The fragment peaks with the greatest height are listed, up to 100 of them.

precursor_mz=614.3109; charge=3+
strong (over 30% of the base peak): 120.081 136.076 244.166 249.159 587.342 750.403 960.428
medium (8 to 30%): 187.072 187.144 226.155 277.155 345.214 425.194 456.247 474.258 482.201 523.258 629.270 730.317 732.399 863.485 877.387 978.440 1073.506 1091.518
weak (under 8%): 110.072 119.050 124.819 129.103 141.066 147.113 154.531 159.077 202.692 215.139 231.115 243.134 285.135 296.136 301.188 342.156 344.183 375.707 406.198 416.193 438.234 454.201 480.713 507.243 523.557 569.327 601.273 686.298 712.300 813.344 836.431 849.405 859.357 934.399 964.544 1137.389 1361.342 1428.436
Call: GETGHFTFTLYLETPK
P(correct): 99%
Monoisotopic mass: 1839.9043 Da | Precursor error: +3.6 ppm | Share of listed intensity explained: 86% | Protein: Pregnancy-specific beta-1-glycoprotein 3 (PSG3, Q16557) | Organism: Homo sapiens | Residues the ladder does not order: G1-E2, T3-H5
Ions assigned: imm. H 110.072 | imm. F 120.081 | y1-H2O 129.103 | imm. Y 136.076 | y1 147.113 | a2 159.077 | b2 187.072 | int. TL-CO 187.144 | int. TL 215.139 | y2-H2O 226.155 | int. LE 243.134 | y2 244.166 | int. LY-CO 249.159 | int. LY 277.155 | int. HF 285.135 | int. TGH 296.136 | int. GHF 342.156 | int. LET 344.183 | y3 345.214 | y6(2+) 375.707 | int. YLE 406.198 | y4-H2O 456.247 | y4 474.258 | b9-H2O(2+) 480.713 | b5 482.201 | int. YLET 507.243 | y5-H2O 569.327 | y5 587.342 | a6 601.273 | b6 629.270 | b7 730.317 | y6-H2O 732.399 | y6 750.403 | y7 863.485 | b8 877.387 | b9-H2O 960.428 | y8 964.544 | b9 978.440 | b10-H2O 1073.506 | b10 1091.518

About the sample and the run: Species: Homo sapiens. Digestion was done with trypsin. Which fragmentation method? HCD.